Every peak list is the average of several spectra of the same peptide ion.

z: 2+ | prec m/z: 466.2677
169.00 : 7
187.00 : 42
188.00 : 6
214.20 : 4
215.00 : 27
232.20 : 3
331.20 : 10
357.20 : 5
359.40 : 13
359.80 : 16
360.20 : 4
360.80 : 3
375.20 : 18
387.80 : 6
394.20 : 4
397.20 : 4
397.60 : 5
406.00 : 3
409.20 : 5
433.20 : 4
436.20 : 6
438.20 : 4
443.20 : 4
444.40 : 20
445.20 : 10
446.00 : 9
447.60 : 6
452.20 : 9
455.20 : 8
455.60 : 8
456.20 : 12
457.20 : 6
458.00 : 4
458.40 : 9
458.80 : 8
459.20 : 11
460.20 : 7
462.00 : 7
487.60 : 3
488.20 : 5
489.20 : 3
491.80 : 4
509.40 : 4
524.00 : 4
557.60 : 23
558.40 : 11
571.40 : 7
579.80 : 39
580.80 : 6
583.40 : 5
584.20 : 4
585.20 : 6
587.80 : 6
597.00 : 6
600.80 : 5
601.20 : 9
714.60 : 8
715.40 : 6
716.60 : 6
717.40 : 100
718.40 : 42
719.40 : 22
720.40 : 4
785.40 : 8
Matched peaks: {"331.20": "y3 +LAK", "444.40": "y4 +I", "557.60": "y5 +I", "717.40": "y6 +C(+57.02)", "359.40": "y6^2+", "215.00": "b2 +DV", "375.20": "b3 +C(+57.02)", "488.20": "b4 +I", "601.20": "b5 +I", "714.60": "b6 +L", "785.40": "b7 +A", "357.20": "b3-H2O", "583.40": "b5-H2O", "187.00": "a2", "558.40": "y5 isotope", "718.40": "y6 isotope"}
Best candidate: DVC(+57.02)IILAK
How sure: 99%
PTMs: carbamidomethylation on C3
Protein: Charged multivesicular body protein 3 (chmp3, Q6NY88)
Taxon: Danio rerio
Residues the ladder does not order: D1-V2

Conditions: Sample organism: Danio rerio. MS2 fragmentation method: CID. Low-resolution MS/MS; allow 0.5 m/z on fragment masses.